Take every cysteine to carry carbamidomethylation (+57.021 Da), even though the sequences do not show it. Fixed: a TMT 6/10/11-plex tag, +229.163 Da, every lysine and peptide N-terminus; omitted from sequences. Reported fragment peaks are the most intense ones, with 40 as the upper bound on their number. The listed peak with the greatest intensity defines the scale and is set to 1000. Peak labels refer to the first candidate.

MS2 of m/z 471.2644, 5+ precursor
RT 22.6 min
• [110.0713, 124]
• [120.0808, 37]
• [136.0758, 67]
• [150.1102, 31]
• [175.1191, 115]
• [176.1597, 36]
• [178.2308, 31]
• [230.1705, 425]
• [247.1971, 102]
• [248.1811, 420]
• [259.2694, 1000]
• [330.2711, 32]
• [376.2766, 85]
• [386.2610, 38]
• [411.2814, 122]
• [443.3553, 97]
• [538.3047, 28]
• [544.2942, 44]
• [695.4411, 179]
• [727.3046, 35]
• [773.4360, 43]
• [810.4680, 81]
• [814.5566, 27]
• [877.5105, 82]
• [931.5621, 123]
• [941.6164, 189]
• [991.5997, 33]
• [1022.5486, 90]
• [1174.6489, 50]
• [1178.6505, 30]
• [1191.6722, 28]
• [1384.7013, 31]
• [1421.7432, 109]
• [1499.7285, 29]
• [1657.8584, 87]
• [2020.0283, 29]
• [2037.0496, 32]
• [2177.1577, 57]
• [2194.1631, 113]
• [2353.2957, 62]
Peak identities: 175.1191 = y1 +R; 695.4411 = y3 +YK; 810.4680 = y4 +D; 1022.5486 = y6 +PD; 1178.6505 = y7 +R; 1421.7432 = y10 +GAD; 931.5621 = b4; 1174.6489 = b7 +GAD; 1657.8584 = b11; 136.0758 = immonium Y; 230.1705 = whole tag
Ranking:
1) TQKN(+0.98)GADRPDDYKR [very likely]
Modified residues: deamidation on N4 | Theoretical neutral mass: 2351.2802 Da | Backbone bonds with an ion: 6 of 13 | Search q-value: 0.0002 | Taxon: Bacillus subtilis | Order not shown by the fragments: T1-N4, G5-D7, P9-D10, Y12-K13

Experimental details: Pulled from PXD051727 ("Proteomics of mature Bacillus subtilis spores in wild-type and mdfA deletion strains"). The sample derives from Bacillus subtilis PY79. Recorded for this sample: strain: PY79; material: mature spores; extract: high pH reversed-phase peptide fraction; fraction: 5. The enzyme used for digestion was trypsin. Which instrument? Orbitrap Fusion.